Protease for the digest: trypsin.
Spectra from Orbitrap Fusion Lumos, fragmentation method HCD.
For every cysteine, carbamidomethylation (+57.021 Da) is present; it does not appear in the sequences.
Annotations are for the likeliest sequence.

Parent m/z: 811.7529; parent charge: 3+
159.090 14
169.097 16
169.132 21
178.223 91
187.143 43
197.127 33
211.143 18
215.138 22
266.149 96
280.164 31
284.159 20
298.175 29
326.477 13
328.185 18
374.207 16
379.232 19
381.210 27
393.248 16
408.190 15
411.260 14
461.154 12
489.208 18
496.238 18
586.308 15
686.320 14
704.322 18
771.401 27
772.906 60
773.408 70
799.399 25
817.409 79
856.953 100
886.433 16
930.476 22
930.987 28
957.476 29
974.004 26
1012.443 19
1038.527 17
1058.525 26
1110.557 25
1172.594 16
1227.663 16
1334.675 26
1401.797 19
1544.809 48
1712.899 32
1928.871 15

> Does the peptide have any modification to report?
No, none to report.

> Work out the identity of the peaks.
{"y3 +FSK": 381.210, "y4 +D": 496.238, "y6 +FK": 771.401, "y7 +W": 957.476, "y8 +T": 1058.525, "y9 2+ +L": 586.308, "y10 +Y": 1334.675, "y12 +PI": 1544.809, "y12 2+": 772.906, "y14 +PA": 1712.899, "y14 2+": 856.953, "y15 2+ +F": 930.476, "y16 2+ +S": 974.004, "b2 +LT": 215.138, "b2-H2O": 197.127, "a2": 187.143, "int PA": 169.097, "int PI": 211.143, "int PAP": 266.149, "int PIY": 374.207, "int PAPI": 379.232, "immonium W": 159.090, "y12 2+ isotope": 773.408}

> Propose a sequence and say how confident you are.
LTGSGASFPAPIYLTWFKDFSK - 99%

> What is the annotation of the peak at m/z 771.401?
Assignment for m/z 771.401: y6, i.e. the last 6 residues (FKDFSK), charge 1+.

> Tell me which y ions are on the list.
y3, y4, y6, y7, y8, y9, y10, y12, y14, y15 and y16.

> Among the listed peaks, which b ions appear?
b2.